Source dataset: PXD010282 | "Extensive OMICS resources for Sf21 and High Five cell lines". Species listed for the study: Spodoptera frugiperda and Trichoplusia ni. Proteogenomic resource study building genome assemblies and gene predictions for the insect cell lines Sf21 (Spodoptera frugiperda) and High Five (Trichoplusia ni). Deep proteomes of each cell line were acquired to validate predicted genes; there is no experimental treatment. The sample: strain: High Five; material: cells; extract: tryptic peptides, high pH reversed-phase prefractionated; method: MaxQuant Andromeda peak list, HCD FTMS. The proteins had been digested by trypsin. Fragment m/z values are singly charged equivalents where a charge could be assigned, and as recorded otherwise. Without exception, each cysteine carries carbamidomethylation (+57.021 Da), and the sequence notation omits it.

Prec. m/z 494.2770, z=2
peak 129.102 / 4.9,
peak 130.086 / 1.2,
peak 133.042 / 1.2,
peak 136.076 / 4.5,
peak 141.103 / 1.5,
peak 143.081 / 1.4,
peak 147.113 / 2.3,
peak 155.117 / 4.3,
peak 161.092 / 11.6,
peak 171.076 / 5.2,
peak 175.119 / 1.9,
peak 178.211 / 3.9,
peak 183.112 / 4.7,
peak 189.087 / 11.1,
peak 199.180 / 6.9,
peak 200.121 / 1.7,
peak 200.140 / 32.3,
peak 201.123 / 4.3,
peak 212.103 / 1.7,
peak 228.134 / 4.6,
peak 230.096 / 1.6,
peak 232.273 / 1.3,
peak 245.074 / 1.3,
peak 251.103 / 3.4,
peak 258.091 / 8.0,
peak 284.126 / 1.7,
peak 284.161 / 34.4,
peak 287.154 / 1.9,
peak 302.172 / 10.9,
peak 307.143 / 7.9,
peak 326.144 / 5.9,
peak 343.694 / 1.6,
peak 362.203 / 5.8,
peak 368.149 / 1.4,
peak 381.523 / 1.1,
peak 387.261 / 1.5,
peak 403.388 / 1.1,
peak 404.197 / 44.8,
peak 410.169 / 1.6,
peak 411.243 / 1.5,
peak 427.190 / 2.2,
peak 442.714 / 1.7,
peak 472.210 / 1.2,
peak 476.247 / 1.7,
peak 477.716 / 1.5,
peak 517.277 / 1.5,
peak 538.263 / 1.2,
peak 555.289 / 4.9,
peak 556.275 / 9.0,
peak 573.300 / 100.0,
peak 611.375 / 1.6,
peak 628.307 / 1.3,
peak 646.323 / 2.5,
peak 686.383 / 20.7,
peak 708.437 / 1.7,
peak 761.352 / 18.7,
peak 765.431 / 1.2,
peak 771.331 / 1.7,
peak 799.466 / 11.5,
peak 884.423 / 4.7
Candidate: TSLIPNNTK (0.99)
Modifications: none | Molecular formula: C42H74N12O15 | Precursor mass error: -0.2 ppm | Matched intensity: 58% | Cleavages seen: 6 of 8 | Protein's organism: Trichoplusia ni | Precursor neutral mass: 986.539 Da
Fragment ions:
y1-H2O	129.10
y1-NH3	130.09
y1	147.11
a2	161.09
b2-H2O	171.08
internal-SL-H2O	183.11
b2	189.09
internal-SL	201.12
internal-PN	212.10
b3-H2O	284.16
y5 2+	287.15
b3	302.17
internal-PNN	326.14
y6 2+	343.69
y3	362.20
internal-PNNT	427.19
y4	476.25
y5-H2O	555.29
y5-NH3	556.28
y5	573.30
y6	686.38
y7	799.47